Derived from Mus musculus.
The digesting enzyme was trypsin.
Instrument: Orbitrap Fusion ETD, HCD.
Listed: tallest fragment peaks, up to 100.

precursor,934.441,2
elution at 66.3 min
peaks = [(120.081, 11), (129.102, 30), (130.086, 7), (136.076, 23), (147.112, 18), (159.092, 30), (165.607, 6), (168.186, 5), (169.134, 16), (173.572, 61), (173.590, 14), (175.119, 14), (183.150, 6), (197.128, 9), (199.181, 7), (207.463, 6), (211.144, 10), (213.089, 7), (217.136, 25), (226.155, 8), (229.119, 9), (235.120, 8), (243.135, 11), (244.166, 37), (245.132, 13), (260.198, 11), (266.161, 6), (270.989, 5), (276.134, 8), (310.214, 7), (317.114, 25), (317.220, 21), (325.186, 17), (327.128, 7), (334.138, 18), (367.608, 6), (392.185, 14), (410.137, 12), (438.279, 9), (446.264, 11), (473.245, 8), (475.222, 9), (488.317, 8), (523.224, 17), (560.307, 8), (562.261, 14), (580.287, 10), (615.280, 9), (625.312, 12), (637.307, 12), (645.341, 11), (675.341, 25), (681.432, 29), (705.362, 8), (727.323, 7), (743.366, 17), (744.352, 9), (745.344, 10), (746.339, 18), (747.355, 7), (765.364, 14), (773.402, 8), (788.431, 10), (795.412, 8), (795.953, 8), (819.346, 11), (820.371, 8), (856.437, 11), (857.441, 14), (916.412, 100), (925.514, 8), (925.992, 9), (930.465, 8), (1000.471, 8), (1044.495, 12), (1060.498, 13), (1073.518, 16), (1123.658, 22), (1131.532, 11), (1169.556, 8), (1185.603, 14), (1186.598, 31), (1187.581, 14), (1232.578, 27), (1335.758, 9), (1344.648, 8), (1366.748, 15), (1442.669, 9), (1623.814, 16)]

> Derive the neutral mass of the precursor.
With 1.00728 as the proton mass, (m/z − 1.00728) × 2 = 1866.867 Da.

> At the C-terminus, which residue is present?
Glutamate, symbol E.

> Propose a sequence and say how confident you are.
{"IMYDLTSKPPGTTEWE": "near certain"}

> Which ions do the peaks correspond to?
y(2)+ (334.138), y(7)+ (819.346), y(8)+ (916.412), y(9)+ (1044.495), y(10)+ (1131.532), y(11)+ (1232.578), b(2)+ (245.132), b(4)+ (523.224), y(13)-H2O+ (1442.669), b(11)-H2O+ (1185.603), b(11)-NH3+ (1186.598), a(2)+ (217.136), internal MYD (410.137), Imm-Y (136.076), Imm-W (159.092)

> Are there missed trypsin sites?
It has none.

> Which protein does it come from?
GMP synthase [glutamine-hydrolyzing] (Gmps, Q3THK7), residues 678 to 693.